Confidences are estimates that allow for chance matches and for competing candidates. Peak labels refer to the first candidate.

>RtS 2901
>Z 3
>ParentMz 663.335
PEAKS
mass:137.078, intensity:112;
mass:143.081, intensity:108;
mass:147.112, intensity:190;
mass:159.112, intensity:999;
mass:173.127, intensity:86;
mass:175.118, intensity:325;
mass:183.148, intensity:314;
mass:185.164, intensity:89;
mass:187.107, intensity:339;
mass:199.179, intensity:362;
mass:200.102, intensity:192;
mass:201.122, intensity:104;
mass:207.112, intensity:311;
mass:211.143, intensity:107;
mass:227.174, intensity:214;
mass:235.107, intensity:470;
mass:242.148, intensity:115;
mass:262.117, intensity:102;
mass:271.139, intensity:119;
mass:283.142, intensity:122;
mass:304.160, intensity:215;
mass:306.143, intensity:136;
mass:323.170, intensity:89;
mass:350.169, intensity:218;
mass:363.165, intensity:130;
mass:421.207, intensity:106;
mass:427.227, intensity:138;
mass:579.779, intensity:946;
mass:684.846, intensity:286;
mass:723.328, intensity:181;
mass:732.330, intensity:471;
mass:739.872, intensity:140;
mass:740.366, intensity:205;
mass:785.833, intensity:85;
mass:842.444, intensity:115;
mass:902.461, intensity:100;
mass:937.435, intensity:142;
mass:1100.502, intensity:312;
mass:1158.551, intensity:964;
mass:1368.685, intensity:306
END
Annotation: 143.081 = int. AA; 159.112 = a2; 175.118 = y1; 183.148 = int. PI-CO; 187.107 = b2; 200.102 = int. AQ; 207.112 = int. YA-CO; 211.143 = int. PI; 235.107 = int. YA; 271.139 = int. AAQ; 304.160 = y2; 306.143 = int. YAA; 350.169 = b3; 421.207 = b4; 427.227 = int. PSNK; 579.779 = y10++; 684.846 = y12++; 732.330 = y6; 739.872 = y13-H2O++; 740.366 = y13-NH3++; 1158.551 = y10; 1368.685 = y12
Ranked matches:
1. SVYAAQPIPSNKPAMEER (0.90)
Mods: none; Formula: C86H138N24O28S; Theoretical neutral mass: 1986.9833 Da; Intensity explained: 74%; Bond coverage: 8 of 17; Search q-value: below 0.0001; Source protein: cyclin-dependent kinase (CDK6, A0A671TN83); Species: Sparus aurata; Order not shown by the fragments: S1-V2, A5-Q6, P7-I8, P9-K12, P13-E16

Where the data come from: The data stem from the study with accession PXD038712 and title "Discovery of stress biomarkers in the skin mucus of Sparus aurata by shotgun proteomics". organism=Sparus aurata. Recorded for this sample: material: skin mucus; treatment: hypoxia. The enzyme used for digestion was trypsin. Mass spectrometer: Q Exactive.